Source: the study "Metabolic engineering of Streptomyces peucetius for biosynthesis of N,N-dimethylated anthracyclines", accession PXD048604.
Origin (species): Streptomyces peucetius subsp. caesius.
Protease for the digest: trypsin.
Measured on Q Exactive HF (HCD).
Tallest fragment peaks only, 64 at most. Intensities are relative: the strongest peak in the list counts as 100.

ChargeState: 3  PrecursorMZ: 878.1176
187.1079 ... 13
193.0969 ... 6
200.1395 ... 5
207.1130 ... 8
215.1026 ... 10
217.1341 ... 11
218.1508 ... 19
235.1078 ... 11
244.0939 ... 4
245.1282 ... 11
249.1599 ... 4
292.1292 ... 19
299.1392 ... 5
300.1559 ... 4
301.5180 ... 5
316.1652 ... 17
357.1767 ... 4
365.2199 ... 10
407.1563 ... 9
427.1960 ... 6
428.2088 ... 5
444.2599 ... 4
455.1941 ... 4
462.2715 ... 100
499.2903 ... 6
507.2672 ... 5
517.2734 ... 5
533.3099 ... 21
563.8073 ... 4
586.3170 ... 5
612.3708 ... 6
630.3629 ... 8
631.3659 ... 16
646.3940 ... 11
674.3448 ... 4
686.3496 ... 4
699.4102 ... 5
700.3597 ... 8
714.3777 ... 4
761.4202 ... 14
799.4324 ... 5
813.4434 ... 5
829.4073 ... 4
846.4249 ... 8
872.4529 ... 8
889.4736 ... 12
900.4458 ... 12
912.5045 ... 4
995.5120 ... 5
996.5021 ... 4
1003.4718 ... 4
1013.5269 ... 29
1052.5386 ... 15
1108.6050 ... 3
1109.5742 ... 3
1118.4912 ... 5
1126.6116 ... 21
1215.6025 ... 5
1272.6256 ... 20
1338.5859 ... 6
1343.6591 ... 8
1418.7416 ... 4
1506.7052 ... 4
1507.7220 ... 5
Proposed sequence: no confident match
Precursor neutral mass: 2631.331 Da